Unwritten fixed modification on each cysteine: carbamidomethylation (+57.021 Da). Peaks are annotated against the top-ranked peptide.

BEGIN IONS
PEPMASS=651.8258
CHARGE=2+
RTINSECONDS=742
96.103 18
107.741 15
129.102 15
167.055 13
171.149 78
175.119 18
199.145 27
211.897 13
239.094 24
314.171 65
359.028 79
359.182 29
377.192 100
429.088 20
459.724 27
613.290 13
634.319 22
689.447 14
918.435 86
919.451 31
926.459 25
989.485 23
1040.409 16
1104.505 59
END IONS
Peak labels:
175.119 → y1
377.192 → y2
918.435 → y7
459.724 → y7++
989.485 → y8
1104.505 → y9
199.145 → b2
314.171 → b3
926.459 → b9
359.182 → y2-H2O
171.149 → a2
Likeliest peptide: VVDAPSNKDW[Oxidation]R - 90%
Molecular formula: C56H87N17O19 | Share of listed intensity explained: 65% | Backbone bonds with an ion: 5 of 10 | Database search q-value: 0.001 | From protein: Glyceraldehyde-3-phosphate dehydrogenase (ASPBRDRAFT_196232, A0A1L9UKG1) | Residues: 186-196 | Taxon: Aspergillus brasiliensis | Observed mass: 1301.637 Da

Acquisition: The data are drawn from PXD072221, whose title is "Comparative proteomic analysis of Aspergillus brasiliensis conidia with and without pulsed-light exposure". The sample was taken from Aspergillus brasiliensis CBS 101740. Conditions of this sample: strain: CBS 101740; material: conidia; treatment: pulsed light; dose: 1.24 J/cm2. Proteins were cut into peptides with trypsin. Which instrument? Q Exactive HF.